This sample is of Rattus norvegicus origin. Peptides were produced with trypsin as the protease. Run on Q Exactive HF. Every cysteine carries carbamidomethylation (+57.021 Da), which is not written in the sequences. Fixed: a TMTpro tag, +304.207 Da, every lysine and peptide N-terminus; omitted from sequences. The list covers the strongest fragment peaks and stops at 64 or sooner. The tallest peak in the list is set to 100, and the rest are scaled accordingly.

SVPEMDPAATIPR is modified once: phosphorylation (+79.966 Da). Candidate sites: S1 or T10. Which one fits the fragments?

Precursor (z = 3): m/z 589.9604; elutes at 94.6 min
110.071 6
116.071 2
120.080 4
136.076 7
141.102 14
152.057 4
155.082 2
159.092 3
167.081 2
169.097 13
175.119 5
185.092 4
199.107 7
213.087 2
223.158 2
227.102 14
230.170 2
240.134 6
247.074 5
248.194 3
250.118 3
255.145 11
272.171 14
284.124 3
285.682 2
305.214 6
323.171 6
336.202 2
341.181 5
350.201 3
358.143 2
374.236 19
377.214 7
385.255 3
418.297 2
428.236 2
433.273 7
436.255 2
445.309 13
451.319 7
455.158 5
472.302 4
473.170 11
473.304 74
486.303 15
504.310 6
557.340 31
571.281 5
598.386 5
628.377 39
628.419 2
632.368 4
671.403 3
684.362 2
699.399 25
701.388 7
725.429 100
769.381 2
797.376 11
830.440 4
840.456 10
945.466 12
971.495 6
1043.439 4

y5+ at 557.340, y6+ at 628.377 and y7+ at 725.429 can be matched with the modification on S1, but not with it on T10. S1 bears the modification, and the peptide is S[+79.9663]VPEMDPAATIPR.

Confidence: confident, 99%
Assignments:
mz,ion
725.43,y7+
473.30,b2-H3PO4+
628.38,y6+
557.34,y5+
699.40,b4-H3PO4+
486.30,y4+
141.10,int. PA-CO
272.17,y2+
227.10,int. PE
169.10,int. PA
945.47,b6-H3PO4+
255.15,y2-NH3+
797.38,b4+
473.17,int. PEMD
840.46,y8+
199.11,int. PE-CO
305.21,whole tag
971.50,y9+
240.13,int. PAA
341.18,int. PAAT
247.07,int. MD
175.12,y1+
571.28,b2+
830.44,b5-H3PO4+
1043.44,b6+
185.09,int. DP-CO
284.12,int. DPA
385.26,y3+
358.14,int. PEM
213.09,int. DP
769.38,a4+